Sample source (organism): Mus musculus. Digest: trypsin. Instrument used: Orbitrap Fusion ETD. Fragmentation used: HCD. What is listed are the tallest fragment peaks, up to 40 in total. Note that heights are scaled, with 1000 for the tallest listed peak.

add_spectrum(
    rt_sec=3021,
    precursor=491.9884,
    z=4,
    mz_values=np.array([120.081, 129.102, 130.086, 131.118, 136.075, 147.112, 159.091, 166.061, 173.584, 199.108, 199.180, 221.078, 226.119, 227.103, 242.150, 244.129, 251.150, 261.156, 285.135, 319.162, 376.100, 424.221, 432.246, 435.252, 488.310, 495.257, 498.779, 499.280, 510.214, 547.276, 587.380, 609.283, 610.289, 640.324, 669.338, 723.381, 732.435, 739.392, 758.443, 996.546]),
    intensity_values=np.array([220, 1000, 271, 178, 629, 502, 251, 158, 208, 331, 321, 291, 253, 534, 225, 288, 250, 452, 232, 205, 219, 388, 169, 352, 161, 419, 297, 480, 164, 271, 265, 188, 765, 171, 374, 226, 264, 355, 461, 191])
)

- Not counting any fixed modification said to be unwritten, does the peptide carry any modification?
  Modified: yes (methylthio (MMTS) blocking on C10).

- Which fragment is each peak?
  [(120.081, "imm. F"), (129.102, "y1-18"), (130.086, "y1-17"), (136.075, "imm. Y"), (147.112, "y1"), (199.108, "PE-28 internal"), (227.103, "PE internal"), (242.150, "b2"), (244.129, "y2-17"), (261.156, "y2"), (285.135, "FH internal"), (376.100, "PEC(mmts) internal"), (424.221, "y3"), (495.257, "y4"), (610.289, "y5"), (640.324, "b5"), (669.338, "b11-18^2"), (723.381, "y6"), (739.392, "b6")]

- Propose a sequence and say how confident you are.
  LQFHNVKPEC(mmts)LDAYNK
Conf.: 99%
Not ruled out: none

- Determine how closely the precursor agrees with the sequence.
  Since the calculated m/z is 491.9894, the error works out to -2.0 ppm.

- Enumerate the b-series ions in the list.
  b2, b5 and b6.

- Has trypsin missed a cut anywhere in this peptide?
  The peptide contains none.